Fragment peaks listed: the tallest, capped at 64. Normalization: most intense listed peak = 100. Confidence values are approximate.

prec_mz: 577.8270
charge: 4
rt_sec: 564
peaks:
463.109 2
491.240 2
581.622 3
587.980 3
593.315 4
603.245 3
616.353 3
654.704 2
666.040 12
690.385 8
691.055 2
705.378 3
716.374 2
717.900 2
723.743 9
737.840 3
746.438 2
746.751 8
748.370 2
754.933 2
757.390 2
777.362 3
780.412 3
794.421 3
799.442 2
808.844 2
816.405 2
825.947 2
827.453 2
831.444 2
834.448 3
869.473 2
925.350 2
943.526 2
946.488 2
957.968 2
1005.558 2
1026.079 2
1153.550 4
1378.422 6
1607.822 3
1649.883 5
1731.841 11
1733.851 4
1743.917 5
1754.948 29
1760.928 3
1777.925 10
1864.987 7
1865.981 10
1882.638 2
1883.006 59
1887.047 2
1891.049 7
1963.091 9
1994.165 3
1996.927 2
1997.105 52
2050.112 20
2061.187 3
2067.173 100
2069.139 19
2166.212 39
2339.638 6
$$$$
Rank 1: AAVAIQSQFRKFQKKKAGSQS
P(correct): 90%
Modified residues: none | Molecular formula: C102H170N32O29 | Calculated mass: 2307.2811 Da | Precursor error: -1.0 ppm | Share of listed intensity explained: 54% | Cleavages seen: 6 of 20 | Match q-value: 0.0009 | Order not fixed by the main ion series: S7-K14, K15-S21
Assigned peaks:
- 666.04: y17 3+
- 705.38: y7
- 825.95: y14-NH3 2+
- 869.47: y15-NH3 2+
- 943.53: y9-H2O
- 1649.88: y14-H2O
- 1754.95: y15
- 1864.99: y16-H2O
- 1865.98: y16-NH3
- 1883.01: y16
- 2050.11: y18-NH3
- 2067.17: y18
- 2166.21: y19

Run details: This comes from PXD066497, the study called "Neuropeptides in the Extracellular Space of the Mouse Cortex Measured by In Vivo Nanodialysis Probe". The sample was obtained from Mus musculus. No digest: the peptides were measured without adding a protease. Tandem mass spectra were obtained on timsTOF Pro.